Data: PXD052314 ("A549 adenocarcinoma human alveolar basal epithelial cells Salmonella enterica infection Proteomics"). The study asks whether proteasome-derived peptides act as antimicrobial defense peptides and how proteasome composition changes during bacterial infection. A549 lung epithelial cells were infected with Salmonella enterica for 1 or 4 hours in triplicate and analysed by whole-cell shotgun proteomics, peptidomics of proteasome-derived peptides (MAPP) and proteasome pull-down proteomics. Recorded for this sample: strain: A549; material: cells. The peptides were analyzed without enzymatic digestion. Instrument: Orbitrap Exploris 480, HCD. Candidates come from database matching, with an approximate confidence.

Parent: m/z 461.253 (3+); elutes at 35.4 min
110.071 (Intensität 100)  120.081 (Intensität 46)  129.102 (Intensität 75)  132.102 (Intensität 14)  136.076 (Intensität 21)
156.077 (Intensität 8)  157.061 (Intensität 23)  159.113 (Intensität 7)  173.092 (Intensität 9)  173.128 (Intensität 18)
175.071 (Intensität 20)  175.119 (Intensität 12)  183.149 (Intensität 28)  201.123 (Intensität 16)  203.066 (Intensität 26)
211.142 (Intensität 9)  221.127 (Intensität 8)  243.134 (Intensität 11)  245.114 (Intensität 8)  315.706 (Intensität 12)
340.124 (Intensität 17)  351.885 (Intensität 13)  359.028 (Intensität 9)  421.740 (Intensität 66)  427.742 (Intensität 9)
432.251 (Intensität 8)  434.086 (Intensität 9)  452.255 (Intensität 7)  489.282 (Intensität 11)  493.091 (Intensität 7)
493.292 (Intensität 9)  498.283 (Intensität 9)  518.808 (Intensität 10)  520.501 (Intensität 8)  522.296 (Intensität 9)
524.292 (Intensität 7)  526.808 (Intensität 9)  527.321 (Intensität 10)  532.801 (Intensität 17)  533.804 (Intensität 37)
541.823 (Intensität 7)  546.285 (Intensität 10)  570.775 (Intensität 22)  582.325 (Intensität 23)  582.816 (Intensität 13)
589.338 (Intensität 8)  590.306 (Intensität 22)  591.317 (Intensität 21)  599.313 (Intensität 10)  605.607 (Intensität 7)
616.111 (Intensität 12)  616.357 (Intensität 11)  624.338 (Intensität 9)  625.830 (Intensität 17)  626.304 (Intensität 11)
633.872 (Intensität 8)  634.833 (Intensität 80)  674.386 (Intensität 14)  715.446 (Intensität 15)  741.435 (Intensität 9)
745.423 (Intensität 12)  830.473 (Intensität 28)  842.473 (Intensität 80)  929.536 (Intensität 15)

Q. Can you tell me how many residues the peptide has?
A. Residues: 12.

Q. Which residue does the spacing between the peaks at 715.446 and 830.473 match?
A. With a residue mass of 115.027, aspartate (D) matches the gap of 115.027.

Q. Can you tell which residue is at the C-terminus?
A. Alanine, i.e. A.

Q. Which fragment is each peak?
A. [(715.446, "y6"), (830.473, "y7 +D"), (929.536, "y8 +V"), (533.804, "y9^2 +H"), (591.317, "y10^2 +D"), (634.833, "y11^2 +S"), (201.123, "b2 +LS"), (532.801, "b9^2"), (589.338, "b10^2 +L"), (625.830, "y11-H2O^2"), (173.128, "a2"), (340.124, "SDH internal"), (110.071, "immonium H")]

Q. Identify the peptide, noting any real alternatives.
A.
1. LSDHVDKRILDA | almost certain

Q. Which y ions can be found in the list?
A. y6, y7, y8, y9, y10 and y11.

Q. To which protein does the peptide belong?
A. Glyoxylate reductase/hydroxypyruvate reductase (GRHPR, Q9UBQ7, Homo sapiens), residues 59 to 70.

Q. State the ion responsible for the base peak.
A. m/z 110.071, ion immonium H, the immonium ion of histidine.